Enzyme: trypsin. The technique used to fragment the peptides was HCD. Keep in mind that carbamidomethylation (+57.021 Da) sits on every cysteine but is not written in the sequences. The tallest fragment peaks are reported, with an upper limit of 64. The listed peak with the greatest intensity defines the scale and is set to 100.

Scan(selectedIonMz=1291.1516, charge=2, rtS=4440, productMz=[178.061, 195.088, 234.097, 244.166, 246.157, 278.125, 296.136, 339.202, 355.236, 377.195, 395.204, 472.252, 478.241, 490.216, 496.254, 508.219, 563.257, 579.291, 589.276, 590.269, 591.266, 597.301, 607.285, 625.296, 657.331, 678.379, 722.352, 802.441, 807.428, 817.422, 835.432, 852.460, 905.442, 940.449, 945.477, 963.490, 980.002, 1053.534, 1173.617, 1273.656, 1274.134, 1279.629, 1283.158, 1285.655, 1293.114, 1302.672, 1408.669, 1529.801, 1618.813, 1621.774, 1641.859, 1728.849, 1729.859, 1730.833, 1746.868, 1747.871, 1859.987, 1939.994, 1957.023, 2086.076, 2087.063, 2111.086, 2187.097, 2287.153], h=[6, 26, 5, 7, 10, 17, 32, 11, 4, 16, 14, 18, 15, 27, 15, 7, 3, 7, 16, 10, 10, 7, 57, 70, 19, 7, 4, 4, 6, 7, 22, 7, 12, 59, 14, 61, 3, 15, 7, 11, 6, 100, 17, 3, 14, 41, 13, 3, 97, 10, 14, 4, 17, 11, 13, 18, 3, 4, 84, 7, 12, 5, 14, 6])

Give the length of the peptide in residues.
Peptide length = 24 residues.

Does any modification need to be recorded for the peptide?
The answer is no.

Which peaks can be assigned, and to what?
b2 195.088; y2 246.157; b3-H2O 278.125; b3 296.136; int. PIQ 339.202; b4-H2O 377.195; b4 395.204; y4 472.252; b5-H2O 478.241; b5 496.254; a6 597.301; b6-H2O 607.285; b6 625.296; y6 657.331; int. PIQPLE 678.379; b7 722.352; b8-H2O 817.422; b8 835.432; y9 940.449; b9-H2O 945.477; b9 963.490; y10 1053.534; y12 1279.629; b12-NH3 1285.655; b12 1302.672; y13 1408.669; y15 1618.813; b15 1641.859; y16-H2O 1728.849; y16 1746.868; y16+i 1747.871; y18-NH3 1939.994; y18 1957.023; y20 2187.097

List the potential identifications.
GHTVTEPIQPLEPELPGEGQPEAR - 0.99

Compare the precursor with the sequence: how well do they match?
From the calculated m/z, 1291.1483, an error of +2.6 ppm follows.

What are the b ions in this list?
b2, b3, b4, b5, b6, b7, b8, b9, b12 and b15.

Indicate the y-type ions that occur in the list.
y2, y4, y6, y9, y10, y12, y13, y15, y16, y18 and y20.

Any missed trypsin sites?
No.